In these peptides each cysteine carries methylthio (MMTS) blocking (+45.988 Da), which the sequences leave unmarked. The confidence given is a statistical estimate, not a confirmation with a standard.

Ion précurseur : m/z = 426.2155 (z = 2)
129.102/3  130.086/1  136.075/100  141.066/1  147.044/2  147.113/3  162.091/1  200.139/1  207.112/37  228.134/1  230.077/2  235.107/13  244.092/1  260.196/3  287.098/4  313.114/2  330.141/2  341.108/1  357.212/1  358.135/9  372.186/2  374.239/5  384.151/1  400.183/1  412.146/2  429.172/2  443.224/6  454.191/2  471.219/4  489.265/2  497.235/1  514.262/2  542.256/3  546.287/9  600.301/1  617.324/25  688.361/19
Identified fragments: y1 +K 147.113 | y2 +I 260.196 | y3 +N 374.239 | y4 +D 489.265 | y5 +G 546.287 | y6 +A 617.324 | y7 +A 688.361 | b2 +YA 235.107 | y1-18 129.102 | y1-17 130.086 | y3-17 357.212 | y6-17 600.301 | a2 207.112 | internal NI-28 200.139 | internal NI 228.134 | internal DN 230.077 | internal AGD 244.092 | internal GDN 287.098 | internal AGDN 358.135 | internal GDNI 400.183 | Y immonium 136.075
Proposed peptides:
1. YAAGDNIK, probability 99%
PTMs: none | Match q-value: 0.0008

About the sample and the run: The sample material stems from Marchantia polymorpha. Protein digestion was performed with trypsin. Data were collected with HCD fragmentation on Orbitrap Exploris 480.